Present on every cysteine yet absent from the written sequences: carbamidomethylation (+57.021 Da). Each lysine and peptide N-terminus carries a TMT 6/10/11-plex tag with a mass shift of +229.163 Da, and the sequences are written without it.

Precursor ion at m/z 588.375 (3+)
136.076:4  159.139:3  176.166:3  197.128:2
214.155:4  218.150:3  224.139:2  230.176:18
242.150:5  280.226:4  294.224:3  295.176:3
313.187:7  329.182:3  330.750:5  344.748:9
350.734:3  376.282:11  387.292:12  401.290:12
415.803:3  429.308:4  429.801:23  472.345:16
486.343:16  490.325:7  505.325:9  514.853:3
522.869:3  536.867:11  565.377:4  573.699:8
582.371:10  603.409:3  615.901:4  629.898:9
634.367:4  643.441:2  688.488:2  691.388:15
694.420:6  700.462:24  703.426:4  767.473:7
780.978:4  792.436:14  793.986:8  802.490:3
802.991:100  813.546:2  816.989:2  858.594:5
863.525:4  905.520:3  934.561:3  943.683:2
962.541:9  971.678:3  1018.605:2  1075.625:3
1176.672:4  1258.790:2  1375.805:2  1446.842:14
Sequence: KTLGLTGEEK
Probability: 99%
Chemical formula: C70[13C]12H142N15[15N]3O23 | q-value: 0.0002 | Protein: Aconitate hydratase A (acnA, P25516) | Precursor neutral mass: 1762.103 Da | Order taken from the database: none
Annotated peaks: y1 (376.282) | y2 (505.325) | y3 (634.367) | y4 (691.388) | y5 (792.436) | y6 (905.520) | y7 (962.541) | y8 (1075.625) | y9 (1176.672) | b1^2 (294.224) | b2 (688.488) | b2^2 (344.748) | b3^2 (401.290) | b4 (858.594) | b4^2 (429.801) | b5 (971.678) | b5^2 (486.343) | b6^2 (536.867) | b7^2 (565.377) | b8 (1258.790) | b8^2 (629.898) | b9^2 (694.420) | a5 (943.683) | parent-H2O^3 (582.371)

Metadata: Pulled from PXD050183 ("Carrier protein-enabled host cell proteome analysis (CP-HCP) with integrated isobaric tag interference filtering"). The sample under study is from Escherichia coli. Digestion of the proteins employed trypsin. The peptide ions were fragmented by HCD; the mass spectrometer was Orbitrap Fusion.